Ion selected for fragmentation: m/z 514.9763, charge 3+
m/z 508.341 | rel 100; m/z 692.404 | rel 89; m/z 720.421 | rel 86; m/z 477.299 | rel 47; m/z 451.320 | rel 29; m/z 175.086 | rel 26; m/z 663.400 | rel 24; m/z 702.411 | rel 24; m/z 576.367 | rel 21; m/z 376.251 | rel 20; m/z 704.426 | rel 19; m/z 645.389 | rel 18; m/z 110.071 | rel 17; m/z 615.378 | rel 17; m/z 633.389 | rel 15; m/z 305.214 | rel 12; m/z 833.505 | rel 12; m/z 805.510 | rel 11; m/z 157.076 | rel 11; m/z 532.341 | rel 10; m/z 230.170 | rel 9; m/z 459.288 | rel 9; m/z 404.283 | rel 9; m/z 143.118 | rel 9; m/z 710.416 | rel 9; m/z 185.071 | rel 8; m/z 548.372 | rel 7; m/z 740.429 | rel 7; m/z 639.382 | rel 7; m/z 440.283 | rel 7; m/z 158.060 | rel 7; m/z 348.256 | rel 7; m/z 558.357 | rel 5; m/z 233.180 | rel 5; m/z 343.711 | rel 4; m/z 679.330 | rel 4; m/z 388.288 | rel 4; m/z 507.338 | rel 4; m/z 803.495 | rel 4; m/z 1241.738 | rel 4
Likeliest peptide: [+304.2071]-VQTAVTMGK[+304.2071]
Reliability: confident
Alternatives: nothing close
Modifications: a TMTpro tag on the N-terminus and a TMTpro tag on K9
Precursor error: -1.7 ppm
Bonds covered: 8 of 8
Neutral mass: 1541.907 Da
Order taken from the database: none
Explained peaks:
ion	m/z
y1	451.320
y2	508.341
y3	639.382
y4	740.429
b1	404.283
b2	532.341
b3	633.389
b4	704.426
b5	803.495
b3-H2O	615.378
intact tag	305.214

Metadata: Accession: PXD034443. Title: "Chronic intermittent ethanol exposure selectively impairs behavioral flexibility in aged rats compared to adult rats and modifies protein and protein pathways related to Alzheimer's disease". Sample origin: Rattus norvegicus. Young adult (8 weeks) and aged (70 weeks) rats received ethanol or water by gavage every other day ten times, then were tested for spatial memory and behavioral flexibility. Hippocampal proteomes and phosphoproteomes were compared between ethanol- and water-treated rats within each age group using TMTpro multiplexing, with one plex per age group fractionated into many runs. The proteins underwent trypsin digestion. The experiment used Q Exactive HF as its mass spectrometer.